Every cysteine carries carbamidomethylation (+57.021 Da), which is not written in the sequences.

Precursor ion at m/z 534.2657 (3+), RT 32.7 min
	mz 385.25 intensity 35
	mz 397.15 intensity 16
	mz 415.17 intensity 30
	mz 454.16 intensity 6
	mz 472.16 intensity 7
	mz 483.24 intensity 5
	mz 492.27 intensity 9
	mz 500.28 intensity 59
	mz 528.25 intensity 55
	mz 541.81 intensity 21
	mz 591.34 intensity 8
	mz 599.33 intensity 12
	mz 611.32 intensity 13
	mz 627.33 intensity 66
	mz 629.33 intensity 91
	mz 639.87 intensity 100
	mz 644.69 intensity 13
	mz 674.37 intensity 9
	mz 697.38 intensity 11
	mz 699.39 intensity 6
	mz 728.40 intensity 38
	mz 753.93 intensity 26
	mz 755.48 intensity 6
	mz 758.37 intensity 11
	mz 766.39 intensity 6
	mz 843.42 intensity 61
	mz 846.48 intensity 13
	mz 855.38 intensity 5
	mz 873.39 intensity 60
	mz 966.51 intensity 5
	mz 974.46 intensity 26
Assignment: HNYLVMDVEDIPR, very high
PTMs: none; Formula: C70H109N19O22S; Error: +2.3 ppm; Share of listed intensity explained: 68%; Bonds covered: 8 of 12; Observed mass: 1599.775 Da; Order not shown by the fragments: H1-Y3, I11-R13
Peak annotations: y3 = 385.25, b3 = 415.17, y4 = 500.28, b4 = 528.25, a5 = 599.33, y5-H2O = 611.32, b5 = 627.33, y5 = 629.33, y6 = 728.40, b6 = 758.37, y7 = 843.42, b7-H2O = 855.38, b7 = 873.39, y8 = 974.46

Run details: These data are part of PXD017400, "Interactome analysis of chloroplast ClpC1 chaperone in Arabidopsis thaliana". Sample source (organism): Arabidopsis thaliana. Recorded for this sample: material: rosette leaf, StrepTactin affinity eluate. Enzymatic digestion was performed using trypsin. The mass spectrometer used for acquisition was Q Exactive.